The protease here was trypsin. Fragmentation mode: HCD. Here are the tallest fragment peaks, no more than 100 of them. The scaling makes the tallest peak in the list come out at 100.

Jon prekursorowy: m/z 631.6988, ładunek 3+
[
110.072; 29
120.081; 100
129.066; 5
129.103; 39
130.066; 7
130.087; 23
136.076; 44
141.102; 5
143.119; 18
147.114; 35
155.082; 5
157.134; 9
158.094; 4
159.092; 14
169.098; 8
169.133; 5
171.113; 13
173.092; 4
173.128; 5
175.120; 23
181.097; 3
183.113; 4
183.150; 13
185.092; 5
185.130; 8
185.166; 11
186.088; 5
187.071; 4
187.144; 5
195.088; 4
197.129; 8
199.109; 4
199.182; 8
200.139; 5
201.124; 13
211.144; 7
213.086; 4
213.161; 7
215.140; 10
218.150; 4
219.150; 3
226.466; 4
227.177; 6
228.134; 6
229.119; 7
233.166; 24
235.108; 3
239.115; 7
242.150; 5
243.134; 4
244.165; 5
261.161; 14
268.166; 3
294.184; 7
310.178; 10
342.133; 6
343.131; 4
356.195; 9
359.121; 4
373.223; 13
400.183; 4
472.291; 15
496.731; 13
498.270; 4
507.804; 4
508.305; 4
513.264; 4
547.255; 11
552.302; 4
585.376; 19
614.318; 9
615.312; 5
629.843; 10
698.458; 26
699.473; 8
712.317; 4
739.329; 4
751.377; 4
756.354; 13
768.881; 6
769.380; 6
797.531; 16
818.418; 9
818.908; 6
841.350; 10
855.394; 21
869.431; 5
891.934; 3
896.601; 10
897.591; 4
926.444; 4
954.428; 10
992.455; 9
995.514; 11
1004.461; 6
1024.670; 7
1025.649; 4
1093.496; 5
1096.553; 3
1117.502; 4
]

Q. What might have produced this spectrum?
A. IDQDVNAIQVVILVPTR
Probability: 0.99

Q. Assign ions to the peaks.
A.
y1 +R: 175.120
y3 +PT: 373.223
y4 +V: 472.291
y5 +L: 585.376
y6 +I: 698.458
y7 +V: 797.531
y8 +V: 896.601
y9 +Q: 1024.670
b2 +ID: 229.119
b7: 756.354
b8 +I: 869.431
b10 +QV: 1096.553
y1-NH3: 158.094
y3-NH3: 356.195
y4-NH3 2+: 228.134
b7-NH3: 739.329
a2: 201.124

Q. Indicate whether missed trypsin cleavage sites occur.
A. None.

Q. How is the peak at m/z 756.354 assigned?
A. m/z 756.354 is due to b7, that is, the first 7 residues (IDQDVNA), charge 1+.

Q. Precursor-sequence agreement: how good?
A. The calculated m/z is 631.6983, so the error is +0.8 ppm.